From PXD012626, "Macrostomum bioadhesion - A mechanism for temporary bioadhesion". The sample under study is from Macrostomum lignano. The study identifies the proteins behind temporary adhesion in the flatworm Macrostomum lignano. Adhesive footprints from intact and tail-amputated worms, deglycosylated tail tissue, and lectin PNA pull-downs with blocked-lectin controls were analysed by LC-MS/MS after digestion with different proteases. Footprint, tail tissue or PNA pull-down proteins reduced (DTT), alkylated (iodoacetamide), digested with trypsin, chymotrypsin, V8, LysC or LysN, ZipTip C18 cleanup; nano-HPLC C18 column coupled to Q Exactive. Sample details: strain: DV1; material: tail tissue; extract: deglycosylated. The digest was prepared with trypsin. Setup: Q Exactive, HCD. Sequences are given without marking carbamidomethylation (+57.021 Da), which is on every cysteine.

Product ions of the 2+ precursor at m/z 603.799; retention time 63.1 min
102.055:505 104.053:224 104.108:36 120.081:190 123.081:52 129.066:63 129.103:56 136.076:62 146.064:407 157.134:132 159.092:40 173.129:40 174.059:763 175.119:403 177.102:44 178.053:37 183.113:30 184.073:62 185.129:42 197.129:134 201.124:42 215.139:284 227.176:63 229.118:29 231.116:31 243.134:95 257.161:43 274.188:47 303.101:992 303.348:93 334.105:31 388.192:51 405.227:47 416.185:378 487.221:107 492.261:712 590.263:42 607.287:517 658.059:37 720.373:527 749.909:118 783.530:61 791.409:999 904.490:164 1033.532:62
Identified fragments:
mz,ion
175.119,y_1
274.188,y_2
405.227,y_3
492.261,y_4
607.287,y_5
720.373,y_6
791.409,y_7
904.490,y_8
1033.532,y_9
174.059,b_1
303.101,b_2
416.185,b_3
487.221,b_4
257.161,y_2-17
590.263,y_5-17
146.064,a_1
388.192,a_3
157.134,int IA-28
185.129,int IA
201.124,int LD-28
215.139,int EI-28
229.118,int LD
231.116,int MV
243.134,int EI
334.105,int DSM
102.055,imm. E
104.053,imm. M
ID: (+42.01)-MEIALDSMVR
Estimated confidence: 99%
Mods: acetylation on the N-terminus
Theoretical neutral mass: 1205.5784 Da
Matched intensity: 86%
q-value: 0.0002
Neutral mass: 1205.583 Da
Stretches of unproven order: none